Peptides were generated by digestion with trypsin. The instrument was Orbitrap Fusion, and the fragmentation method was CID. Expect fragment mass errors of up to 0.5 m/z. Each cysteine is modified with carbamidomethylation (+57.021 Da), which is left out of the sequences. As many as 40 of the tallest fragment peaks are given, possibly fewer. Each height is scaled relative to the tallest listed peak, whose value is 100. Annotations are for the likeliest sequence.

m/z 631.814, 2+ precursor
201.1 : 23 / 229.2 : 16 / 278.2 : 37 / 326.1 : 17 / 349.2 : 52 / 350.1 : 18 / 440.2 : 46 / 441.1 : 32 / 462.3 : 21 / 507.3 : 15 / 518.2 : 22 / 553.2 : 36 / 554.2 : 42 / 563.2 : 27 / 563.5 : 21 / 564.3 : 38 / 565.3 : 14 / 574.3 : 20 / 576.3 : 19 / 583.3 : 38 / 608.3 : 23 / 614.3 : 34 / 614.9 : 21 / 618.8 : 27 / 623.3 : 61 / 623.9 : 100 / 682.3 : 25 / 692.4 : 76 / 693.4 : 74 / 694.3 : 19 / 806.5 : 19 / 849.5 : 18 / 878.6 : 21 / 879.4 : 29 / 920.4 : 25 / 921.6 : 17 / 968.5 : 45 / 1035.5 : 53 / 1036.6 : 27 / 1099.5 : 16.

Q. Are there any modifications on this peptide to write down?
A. Negative.

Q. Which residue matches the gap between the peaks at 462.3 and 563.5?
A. The peaks are 101.2 apart, matching threonine (T) with residue mass 101.0.

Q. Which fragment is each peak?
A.
- y2, 278.2
- y3, 349.2
- y4, 462.3
- y5, 563.5
- y6, 692.4
- b2, 229.2
- b3-18, 326.1
- b5-18, 440.2
- b7-18, 682.3
- a2, 201.1
- y3 13C, 350.1

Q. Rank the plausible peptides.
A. EVDGGLETLAMK (0.99)

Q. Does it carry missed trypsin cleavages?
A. No.

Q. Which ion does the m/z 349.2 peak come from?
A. m/z 349.2 is due to y3, that is, the last 3 residues (AMK), charge 1+.

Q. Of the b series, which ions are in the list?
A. b2.